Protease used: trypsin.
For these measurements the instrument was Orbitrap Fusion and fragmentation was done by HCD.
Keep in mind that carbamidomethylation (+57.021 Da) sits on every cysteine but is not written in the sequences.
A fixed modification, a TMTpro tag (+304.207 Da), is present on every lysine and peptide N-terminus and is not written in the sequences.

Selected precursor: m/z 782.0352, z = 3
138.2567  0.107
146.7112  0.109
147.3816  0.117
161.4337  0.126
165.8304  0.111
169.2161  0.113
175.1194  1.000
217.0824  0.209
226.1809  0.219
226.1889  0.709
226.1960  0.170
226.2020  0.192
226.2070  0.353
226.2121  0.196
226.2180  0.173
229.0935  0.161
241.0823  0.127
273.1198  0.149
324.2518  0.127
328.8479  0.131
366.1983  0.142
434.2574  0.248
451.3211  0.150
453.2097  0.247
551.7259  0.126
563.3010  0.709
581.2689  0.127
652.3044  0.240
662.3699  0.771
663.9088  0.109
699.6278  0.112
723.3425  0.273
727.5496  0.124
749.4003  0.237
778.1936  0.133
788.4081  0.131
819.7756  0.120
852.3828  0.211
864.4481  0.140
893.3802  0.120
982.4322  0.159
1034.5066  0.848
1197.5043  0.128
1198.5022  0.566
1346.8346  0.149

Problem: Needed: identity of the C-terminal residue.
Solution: Arginine (R)

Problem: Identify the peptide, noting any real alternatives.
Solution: EEVSGGGGGISEEEAAQYDR
How sure: 0.99

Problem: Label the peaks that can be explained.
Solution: 175.1194 (y1), 217.0824 (int(SE)), 229.0935 (int(GGGG)), 273.1198 (y2-NH3), 434.2574 (b1), 453.2097 (y3), 563.3010 (b2), 581.2689 (y4), 652.3044 (y5), 662.3699 (b3), 723.3425 (y6), 749.4003 (b4), 788.4081 (b5-H2O), 852.3828 (y7), 1034.5066 (b9), 1197.5043 (y10)

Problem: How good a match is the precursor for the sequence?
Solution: Theoretical m/z 782.0335; mass error +2.2 ppm.